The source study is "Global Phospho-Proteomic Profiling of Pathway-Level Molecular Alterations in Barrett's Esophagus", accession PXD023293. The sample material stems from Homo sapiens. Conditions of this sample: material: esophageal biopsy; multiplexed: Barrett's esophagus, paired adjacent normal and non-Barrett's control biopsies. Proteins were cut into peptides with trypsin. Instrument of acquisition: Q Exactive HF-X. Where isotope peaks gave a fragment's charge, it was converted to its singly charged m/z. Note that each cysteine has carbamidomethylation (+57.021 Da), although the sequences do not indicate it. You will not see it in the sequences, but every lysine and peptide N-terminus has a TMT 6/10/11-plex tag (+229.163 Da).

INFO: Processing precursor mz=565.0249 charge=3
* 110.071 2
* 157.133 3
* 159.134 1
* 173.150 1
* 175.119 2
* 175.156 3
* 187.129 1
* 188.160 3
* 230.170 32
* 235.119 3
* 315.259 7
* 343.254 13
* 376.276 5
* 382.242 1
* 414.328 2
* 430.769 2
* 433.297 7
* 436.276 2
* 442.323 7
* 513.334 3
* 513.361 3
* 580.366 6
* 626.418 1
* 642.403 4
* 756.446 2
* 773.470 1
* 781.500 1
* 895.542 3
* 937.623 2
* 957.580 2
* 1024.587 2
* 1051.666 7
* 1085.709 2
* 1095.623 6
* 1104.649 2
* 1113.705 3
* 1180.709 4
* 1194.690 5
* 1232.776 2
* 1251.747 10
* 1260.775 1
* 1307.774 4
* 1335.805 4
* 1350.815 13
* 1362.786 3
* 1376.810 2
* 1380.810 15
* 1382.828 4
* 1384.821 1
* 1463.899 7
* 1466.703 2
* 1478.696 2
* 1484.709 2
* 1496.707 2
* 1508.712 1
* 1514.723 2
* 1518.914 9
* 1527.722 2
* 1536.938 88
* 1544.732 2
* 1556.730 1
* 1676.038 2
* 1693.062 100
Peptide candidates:
  LVAENKFGK	confident
PTMs: only the fixed ones | Matched intensity: 52% | Cleavages seen: 8 of 8 | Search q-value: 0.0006 | Measured neutral mass: 1692.053 Da
Ions assigned: 1693.062 [precursor] | 230.170 [whole tag] | 343.254 [b1] | 1350.815 [y8] | 1251.747 [y7] | 442.323 [b2] | 1051.666 [y5] | 433.297 [y2] | 315.259 [a1] | 580.366 [y3] | 376.276 [y1] | 1180.709 [y6] | 642.403 [b4] | 513.361 [b3] | 1113.705 [b6] | 937.623 [y4] | 1232.776 [a7] | 1085.709 [a6] | 756.446 [b5] | 414.328 [a2] | 1260.775 [b7]